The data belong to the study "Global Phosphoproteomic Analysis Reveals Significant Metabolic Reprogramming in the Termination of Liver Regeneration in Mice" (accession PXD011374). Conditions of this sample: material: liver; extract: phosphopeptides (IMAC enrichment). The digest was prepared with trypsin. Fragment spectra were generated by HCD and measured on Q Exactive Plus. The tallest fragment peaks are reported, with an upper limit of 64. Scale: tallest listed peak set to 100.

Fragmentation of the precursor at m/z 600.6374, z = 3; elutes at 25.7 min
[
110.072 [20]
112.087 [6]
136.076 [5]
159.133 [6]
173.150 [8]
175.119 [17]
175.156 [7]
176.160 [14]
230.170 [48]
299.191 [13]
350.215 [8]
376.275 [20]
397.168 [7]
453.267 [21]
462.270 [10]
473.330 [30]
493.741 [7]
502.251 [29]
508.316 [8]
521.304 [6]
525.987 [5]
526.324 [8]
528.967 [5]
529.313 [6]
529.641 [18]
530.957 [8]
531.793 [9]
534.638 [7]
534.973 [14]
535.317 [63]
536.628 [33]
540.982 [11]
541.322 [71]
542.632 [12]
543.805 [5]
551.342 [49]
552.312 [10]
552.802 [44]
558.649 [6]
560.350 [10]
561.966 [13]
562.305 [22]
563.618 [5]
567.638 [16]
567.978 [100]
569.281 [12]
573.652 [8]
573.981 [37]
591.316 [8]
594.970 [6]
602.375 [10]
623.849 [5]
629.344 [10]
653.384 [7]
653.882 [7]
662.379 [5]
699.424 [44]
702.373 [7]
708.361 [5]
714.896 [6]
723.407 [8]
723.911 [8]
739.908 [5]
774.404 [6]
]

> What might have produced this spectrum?
(+229.16)-S(+79.97)PGGRRT(+79.97)PPEK(+229.16)
Probability: 99%
Other possibilities: none

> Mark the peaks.
112.087 [R-NH3 immonium], 230.170 [tag ion], 350.215 [y4(2+)], 376.275 [y1], 397.168 [b1], 453.267 [b3-H3PO4], 502.251 [b7-H3PO4(2+)], 567.978 [precursor-H3PO4(3+)], 602.375 [y3], 653.384 [y10-H3PO4(2+)], 653.882 [y10-H3PO4(2+) 13C], 699.424 [y4], 702.373 [y10(2+)]

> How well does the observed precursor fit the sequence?
By calculation the m/z is 600.6372, which means an error of +0.3 ppm.

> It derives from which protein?
Torsin-1A-interacting protein 1 (Tor1aip1, Q921T2), residues 79 to 89.

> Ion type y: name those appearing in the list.
y1, y3, y4 and y10.

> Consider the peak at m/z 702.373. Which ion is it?
m/z 702.373 is identified as y10(2+), representing the last 10 residues (PGGRRTPPEK), charge 2+.